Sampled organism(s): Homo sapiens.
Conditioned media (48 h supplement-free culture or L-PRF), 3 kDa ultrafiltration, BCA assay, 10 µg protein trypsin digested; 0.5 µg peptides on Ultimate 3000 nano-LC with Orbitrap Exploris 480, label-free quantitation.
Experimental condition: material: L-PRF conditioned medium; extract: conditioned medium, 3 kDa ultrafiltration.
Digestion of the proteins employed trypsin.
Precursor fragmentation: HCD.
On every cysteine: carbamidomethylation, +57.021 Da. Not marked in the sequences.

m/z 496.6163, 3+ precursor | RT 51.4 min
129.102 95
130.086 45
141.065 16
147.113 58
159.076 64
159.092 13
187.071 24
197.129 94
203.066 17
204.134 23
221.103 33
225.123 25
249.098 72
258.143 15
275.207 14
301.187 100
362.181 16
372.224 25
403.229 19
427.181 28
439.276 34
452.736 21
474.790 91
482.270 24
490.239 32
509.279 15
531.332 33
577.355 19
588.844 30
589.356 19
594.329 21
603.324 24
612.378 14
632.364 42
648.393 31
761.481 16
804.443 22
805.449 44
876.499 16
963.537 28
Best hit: [Glu->pyro-Glu]-ELSDIAHRIVAPGK - 75%
Precursor neutral mass: 1486.827 Da
Fragment matches: {"301.187": "y3+", "129.102": "y1-H2O+", "197.129": "a2+", "474.790": "y9++", "147.113": "y1+", "130.086": "y1-NH3+", "632.364": "y12++", "439.276": "y8++", "531.332": "y10++", "588.844": "y11++", "427.181": "b4+", "372.224": "y4+", "225.123": "b2+", "204.134": "y2+", "452.736": "b8++", "594.329": "b11++", "203.066": "int(SD)", "509.279": "b9++"}